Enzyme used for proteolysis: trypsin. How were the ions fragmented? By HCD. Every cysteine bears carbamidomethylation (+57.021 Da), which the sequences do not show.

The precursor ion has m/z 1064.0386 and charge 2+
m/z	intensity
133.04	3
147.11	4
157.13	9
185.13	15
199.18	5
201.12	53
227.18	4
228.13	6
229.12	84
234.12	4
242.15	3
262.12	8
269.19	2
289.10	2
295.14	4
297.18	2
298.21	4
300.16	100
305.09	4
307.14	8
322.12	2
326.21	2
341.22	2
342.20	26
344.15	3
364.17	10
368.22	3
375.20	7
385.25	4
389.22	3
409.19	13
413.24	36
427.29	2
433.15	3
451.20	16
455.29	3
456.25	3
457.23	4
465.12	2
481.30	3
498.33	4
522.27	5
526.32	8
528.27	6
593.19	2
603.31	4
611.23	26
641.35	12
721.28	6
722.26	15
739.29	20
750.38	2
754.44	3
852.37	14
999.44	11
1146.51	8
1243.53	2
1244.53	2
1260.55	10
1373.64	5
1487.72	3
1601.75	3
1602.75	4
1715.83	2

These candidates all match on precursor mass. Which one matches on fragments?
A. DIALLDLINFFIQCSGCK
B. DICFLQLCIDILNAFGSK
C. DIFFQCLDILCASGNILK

Selected: A, DIALLDLINFFIQCSGCK. b and y ions with a match: 18 for A, 2 for B and 2 for C.

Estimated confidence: very strong, 99%
Fragment ions:
- y(1), 147.11
- y(2), 307.14
- y(3), 364.17
- y(4), 451.20
- y(5), 611.23
- y(6), 739.29
- y(7), 852.37
- y(8), 999.44
- y(9), 1146.51
- y(10), 1260.55
- y(11), 1373.64
- y(13), 1601.75
- b(2), 229.12
- b(3), 300.16
- b(4), 413.24
- b(5), 526.32
- b(6), 641.35
- b(7), 754.44
- y(6)-H2O, 721.28
- y(6)-NH3, 722.26
- y(10)-NH3, 1243.53
- a(2), 201.12
- a(4), 385.25
- a(5), 498.33
- int IA-CO, 157.13
- int IA, 185.13
- int LL-CO, 199.18
- int LL, 227.18
- int IN, 228.13
- int NF-CO, 234.12
- int IQ, 242.15
- int NF, 262.12
- int QC, 289.10
- int FF, 295.14
- int IAL, 298.21
- int CSG, 305.09
- int LIN, 341.22
- int LLD, 342.20
- int INF, 375.20
- int FIQ, 389.22
- int NFF, 409.19
- int QCSG, 433.15
- int LLDL, 455.29
- int DLIN, 456.25
- int CSGC, 465.12
- int INFF, 522.27
- immonium C(cam), 133.04
- y(10)-NH3 isotope, 1244.53
- y(13) isotope, 1602.75